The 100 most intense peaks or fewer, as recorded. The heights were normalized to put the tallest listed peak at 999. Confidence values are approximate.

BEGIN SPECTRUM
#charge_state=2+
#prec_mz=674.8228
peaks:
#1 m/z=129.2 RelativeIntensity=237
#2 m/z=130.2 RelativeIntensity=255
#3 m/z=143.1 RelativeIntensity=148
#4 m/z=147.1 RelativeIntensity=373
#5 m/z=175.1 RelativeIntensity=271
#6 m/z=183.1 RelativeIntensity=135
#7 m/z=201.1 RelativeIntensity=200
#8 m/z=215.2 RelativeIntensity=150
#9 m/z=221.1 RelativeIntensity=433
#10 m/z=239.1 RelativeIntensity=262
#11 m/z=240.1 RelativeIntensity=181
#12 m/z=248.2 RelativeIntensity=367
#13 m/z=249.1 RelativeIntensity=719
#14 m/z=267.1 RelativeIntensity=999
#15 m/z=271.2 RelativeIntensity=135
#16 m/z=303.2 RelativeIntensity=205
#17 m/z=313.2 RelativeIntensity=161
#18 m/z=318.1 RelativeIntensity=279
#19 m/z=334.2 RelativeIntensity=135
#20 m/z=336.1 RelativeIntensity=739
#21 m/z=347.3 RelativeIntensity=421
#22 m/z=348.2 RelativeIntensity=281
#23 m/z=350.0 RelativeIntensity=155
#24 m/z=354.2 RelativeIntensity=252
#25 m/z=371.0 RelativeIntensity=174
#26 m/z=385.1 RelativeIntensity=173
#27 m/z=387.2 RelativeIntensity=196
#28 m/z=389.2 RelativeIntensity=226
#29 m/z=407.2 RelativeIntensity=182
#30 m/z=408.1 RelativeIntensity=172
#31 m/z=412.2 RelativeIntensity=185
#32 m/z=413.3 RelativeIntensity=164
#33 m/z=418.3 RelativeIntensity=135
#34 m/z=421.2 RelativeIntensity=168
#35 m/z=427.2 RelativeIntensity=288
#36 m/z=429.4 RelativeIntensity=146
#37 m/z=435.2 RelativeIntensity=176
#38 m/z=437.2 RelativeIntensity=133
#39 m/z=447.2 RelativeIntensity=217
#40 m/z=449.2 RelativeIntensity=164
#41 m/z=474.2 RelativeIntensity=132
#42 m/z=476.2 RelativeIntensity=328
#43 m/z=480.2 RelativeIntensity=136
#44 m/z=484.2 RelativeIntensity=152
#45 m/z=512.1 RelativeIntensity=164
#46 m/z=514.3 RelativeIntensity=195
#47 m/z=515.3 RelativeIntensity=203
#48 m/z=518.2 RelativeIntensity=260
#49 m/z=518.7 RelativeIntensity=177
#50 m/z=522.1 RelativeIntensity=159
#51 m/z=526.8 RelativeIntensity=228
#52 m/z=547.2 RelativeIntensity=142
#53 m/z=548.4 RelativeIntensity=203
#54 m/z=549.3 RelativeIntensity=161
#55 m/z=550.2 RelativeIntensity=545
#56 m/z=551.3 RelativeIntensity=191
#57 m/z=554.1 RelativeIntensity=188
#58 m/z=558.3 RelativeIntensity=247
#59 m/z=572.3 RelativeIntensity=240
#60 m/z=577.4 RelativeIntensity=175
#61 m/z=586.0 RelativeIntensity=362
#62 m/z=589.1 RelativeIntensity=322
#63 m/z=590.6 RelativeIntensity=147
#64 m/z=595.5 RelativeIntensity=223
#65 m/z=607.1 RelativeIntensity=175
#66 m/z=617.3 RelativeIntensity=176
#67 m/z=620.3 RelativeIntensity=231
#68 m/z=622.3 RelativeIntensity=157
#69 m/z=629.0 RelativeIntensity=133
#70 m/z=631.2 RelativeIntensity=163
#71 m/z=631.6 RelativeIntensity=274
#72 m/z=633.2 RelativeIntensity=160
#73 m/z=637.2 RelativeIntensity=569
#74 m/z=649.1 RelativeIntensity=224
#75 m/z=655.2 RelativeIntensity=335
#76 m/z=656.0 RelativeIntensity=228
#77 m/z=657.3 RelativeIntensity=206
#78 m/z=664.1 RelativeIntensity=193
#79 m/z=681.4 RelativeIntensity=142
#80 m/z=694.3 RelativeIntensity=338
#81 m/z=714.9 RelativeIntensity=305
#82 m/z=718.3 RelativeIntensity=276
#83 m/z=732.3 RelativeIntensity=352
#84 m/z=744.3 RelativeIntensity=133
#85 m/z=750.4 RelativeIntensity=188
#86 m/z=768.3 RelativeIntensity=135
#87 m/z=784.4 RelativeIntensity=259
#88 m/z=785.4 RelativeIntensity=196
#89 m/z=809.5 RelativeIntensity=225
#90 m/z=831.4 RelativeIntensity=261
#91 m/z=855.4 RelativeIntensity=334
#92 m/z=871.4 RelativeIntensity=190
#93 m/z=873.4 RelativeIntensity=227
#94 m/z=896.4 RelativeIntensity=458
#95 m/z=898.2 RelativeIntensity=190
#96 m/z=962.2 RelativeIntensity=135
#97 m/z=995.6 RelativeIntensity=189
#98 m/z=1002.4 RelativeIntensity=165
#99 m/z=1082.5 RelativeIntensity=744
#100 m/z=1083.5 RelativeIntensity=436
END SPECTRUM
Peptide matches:
1) EHSVSDFAEVTK: near certain
Monoisotopic mass: 1347.6307 Da
Precursor mass error: +0.3 ppm
Bonds covered: 10 of 11
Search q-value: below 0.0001
Organism: Trichodesmium erythraeum
Precursor neutral mass: 1347.631 Da
Residues whose order the peaks leave open: E1-H2
Identified fragments:
* 147.1 = y1+
* 239.1 = a2+
* 248.2 = y2+
* 249.1 = b2-H2O+
* 267.1 = b2+
* 336.1 = b3-H2O+
* 347.3 = y3+
* 354.2 = b3+
* 435.2 = b4-H2O+
* 476.2 = y4+
* 547.2 = y5+
* 637.2 = b6-H2O+
* 655.2 = b6+
* 694.3 = y6+
* 809.5 = y7+
* 855.4 = b8-H2O+
* 873.4 = b8+
* 896.4 = y8+
* 995.6 = y9+
* 1002.4 = b9+
* 1082.5 = y10+
* 1083.5 = y10+ iso1

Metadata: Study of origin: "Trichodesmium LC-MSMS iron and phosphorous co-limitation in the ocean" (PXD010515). organism=Trichodesmium erythraeum IMS101. Recorded for this sample: strain: IMS101. enzyme=trypsin. Acquisition instrument: Orbitrap Fusion. Low-resolution MS/MS; allow 0.5 m/z on fragment masses.